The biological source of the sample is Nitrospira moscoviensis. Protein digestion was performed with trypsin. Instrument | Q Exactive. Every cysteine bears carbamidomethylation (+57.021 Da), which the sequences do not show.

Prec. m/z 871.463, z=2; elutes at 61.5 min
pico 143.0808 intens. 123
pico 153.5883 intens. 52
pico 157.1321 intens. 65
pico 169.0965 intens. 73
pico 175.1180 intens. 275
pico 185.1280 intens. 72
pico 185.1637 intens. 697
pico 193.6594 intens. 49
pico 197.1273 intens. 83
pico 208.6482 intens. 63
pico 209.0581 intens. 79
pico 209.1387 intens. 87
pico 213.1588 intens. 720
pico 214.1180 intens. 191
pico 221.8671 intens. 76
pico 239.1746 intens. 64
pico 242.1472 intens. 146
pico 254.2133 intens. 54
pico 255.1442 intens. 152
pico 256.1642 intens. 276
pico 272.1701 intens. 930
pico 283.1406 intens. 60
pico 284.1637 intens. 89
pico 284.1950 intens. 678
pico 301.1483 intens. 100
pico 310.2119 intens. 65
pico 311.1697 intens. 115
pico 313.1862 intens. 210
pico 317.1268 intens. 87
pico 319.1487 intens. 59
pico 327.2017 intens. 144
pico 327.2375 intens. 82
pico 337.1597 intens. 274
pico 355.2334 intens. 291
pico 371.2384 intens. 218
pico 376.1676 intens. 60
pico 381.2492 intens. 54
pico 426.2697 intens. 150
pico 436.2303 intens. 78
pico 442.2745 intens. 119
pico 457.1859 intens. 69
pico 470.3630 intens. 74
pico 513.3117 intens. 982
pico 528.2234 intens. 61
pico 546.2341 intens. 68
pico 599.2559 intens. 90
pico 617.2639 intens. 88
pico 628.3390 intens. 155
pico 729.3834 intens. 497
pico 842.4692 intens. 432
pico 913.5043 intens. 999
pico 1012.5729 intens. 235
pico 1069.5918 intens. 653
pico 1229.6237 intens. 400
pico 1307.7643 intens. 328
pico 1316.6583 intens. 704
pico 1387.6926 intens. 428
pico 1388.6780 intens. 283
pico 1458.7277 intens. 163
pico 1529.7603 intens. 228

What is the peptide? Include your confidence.
VIAAASCGVAITDAAVPR
Estimated probability: 99%

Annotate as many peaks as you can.
175.1180 [y1]; 272.1701 [y2]; 371.2384 [y3]; 442.2745 [y4]; 513.3117 [y5]; 628.3390 [y6]; 729.3834 [y7]; 842.4692 [y8]; 913.5043 [y9]; 1012.5729 [y10]; 1069.5918 [y11]; 1316.6583 [y13]; 1387.6926 [y14]; 1458.7277 [y15]; 1529.7603 [y16]; 213.1588 [b2]; 284.1950 [b3]; 355.2334 [b4]; 426.2697 [b5]; 1229.6237 [b13]; 255.1442 [y2-17]; 185.1637 [a2]; 327.2375 [a4]; 143.0808 [AA internal]; 157.1321 [IA-28 internal]; 185.1280 [IA internal]; 197.1273 [VP internal]; 214.1180 [AAA internal]; 242.1472 [AAV internal]; 256.1642 [IAA internal]; 301.1483 [AAAS internal]; 317.1268 [CGV internal]; 327.2017 [IAAA internal]